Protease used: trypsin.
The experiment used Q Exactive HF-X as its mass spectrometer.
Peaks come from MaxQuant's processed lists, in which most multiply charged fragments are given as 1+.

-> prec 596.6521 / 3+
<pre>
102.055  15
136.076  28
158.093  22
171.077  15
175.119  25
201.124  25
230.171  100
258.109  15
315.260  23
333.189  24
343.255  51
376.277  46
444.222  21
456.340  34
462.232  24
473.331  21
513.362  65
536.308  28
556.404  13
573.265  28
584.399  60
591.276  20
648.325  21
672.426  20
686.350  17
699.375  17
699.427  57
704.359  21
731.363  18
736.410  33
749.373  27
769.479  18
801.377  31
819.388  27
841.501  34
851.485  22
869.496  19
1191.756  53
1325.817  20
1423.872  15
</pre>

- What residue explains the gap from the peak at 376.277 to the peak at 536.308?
  The residue mass of cysteine (C) with carbamidomethylation is 160.031, which matches the gap of 160.031.

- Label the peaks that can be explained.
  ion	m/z
y1	376.28
y2	536.31
y3	699.38
b4	648.33
b5	749.37
b5-18	731.36
E immonium	102.06
Y immonium	136.08
cleaved tag	230.17

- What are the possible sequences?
  (tmt)-SAMETVLQYC(cam)K(tmt) 99%

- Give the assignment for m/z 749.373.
  m/z 749.373 is assigned as b5, that is, the first 5 residues (SAMET), charge 1+.